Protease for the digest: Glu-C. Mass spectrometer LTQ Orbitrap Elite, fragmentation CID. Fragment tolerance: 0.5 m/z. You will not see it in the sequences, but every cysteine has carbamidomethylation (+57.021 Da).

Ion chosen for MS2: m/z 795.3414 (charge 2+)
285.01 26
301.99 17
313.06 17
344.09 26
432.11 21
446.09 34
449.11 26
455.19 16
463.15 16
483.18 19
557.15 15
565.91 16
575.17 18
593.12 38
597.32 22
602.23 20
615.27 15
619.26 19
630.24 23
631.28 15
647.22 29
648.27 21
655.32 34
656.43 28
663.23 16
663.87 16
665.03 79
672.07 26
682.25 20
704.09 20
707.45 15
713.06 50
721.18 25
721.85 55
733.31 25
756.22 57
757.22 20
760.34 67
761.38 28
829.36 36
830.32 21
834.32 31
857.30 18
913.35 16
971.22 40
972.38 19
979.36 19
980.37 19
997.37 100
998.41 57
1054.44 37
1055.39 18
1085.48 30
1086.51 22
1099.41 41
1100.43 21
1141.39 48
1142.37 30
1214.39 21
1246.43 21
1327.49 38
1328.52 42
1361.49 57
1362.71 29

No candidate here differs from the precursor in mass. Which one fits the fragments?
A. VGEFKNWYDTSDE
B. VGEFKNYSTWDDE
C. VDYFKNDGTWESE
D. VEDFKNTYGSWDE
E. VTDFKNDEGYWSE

Choose D, VEDFKNTYGSWDE. Matches among the b and y ions: 4 for A, 5 for B, 1 for C, 18 for D and 2 for E.

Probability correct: 0.99
Assignments: b(3) at 344.09; y(3)-NH3 at 432.11; y(3) at 449.11; a(4) at 463.15; y(5)-H2O at 575.17; y(5) at 593.12; b(5)-NH3 at 602.23; b(5) at 619.26; b(12)++ at 721.85; b(6) at 733.31; y(6) at 756.22; y(6) 13C at 757.22; b(7) at 834.32; y(7) at 857.30; y(8) at 971.22; y(8) 13C at 972.38; b(8)-H2O at 979.36; b(8)-NH3 at 980.37; b(8) at 997.37; b(8) 13C at 998.41; b(9) at 1054.44; b(9) 13C at 1055.39; y(9) at 1099.41; y(9) 13C at 1100.43; b(10) at 1141.39; b(10) 13C at 1142.37; y(10) at 1246.43; b(11) at 1327.49; y(11) at 1361.49